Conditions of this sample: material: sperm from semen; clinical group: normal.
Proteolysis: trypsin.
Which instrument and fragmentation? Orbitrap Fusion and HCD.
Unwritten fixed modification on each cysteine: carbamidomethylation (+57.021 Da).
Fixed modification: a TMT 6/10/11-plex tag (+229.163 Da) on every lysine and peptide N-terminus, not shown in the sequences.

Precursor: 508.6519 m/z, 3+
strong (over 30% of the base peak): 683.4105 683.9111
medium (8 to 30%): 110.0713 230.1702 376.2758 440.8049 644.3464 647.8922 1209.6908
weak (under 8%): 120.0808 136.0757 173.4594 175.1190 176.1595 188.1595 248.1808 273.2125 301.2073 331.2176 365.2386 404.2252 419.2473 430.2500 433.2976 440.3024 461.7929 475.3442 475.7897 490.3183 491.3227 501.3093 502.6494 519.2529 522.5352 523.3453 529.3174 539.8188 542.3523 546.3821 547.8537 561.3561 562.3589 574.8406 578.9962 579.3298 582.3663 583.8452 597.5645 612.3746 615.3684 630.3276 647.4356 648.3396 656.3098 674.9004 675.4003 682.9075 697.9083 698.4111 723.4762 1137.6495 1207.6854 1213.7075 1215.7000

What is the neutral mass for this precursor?
In daltons, 1522.934, from (m/z − 1.00728) × 3.

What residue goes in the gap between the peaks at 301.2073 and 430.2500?
The interval measures 129.0427 and matches glutamate (E), residue mass 129.0426.

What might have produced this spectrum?
1. AEVDKFK (0.99)

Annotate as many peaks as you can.
- 376.2758: y1
- 523.3453: y2
- 440.8049: y3^2+
- 547.8537: y5^2+
- 612.3746: y6^2+
- 301.2073: b1
- 430.2500: b2
- 529.3174: b3
- 644.3464: b4
- 501.3093: b5^2+
- 574.8406: b6^2+
- 273.2125: a1
- 502.6494: precursor-H2O^3+
- 120.0808: imm F
- 230.1702: whole tag

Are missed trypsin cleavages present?
The chain stayed uncut after K5, which makes 1.

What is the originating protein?
Dual 3',5'-cyclic-AMP and -GMP phosphodiesterase 11A (PDE11A, Q9HCR9), residues 590 to 596.

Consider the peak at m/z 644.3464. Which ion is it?
That peak, m/z 644.3464, is b4: the first 4 residues (AEVD), charge 1+.

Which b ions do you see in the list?
b1, b2, b3, b4, b5 and b6.